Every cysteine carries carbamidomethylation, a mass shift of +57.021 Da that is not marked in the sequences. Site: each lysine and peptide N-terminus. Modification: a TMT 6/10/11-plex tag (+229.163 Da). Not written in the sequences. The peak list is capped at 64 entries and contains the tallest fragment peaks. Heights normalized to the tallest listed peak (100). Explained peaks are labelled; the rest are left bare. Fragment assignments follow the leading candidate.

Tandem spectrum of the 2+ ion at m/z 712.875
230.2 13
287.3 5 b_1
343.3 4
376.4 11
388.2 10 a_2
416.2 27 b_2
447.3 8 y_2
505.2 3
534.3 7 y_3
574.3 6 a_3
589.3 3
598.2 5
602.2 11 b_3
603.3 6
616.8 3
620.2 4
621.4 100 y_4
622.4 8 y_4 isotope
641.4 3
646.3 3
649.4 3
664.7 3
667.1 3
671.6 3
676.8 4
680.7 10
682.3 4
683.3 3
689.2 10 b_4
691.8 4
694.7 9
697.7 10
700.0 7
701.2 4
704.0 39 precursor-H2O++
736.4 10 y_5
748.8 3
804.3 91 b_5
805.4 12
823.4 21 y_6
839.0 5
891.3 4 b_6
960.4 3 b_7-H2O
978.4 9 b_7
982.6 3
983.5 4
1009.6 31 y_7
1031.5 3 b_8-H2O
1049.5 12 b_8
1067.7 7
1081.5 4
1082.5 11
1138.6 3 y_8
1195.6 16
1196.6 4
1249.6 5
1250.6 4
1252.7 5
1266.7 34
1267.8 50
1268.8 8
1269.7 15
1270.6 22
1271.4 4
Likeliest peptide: GEWSDSSAK, 99%
Mods: only the fixed ones; Calculated mass: 1423.7349 Da; Explained intensity: 55%; Backbone bonds with an ion: 8 of 8; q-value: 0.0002; Source protein: Calpain-type cysteine protease ADL1 (PAPYR_1126, A0ABQ8V085); Protein positions: 1934-1942; Order taken from the database: none

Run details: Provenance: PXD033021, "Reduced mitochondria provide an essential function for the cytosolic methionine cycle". Organism(s): Paratrimastix pyriformis. Sample details: material: cells; tmt channels: differential centrifugation subcellular fractions (LOPIT). The digesting enzyme was trypsin. Spectra from Orbitrap Fusion, fragmentation method CID. Expect fragment mass errors of up to 0.5 m/z.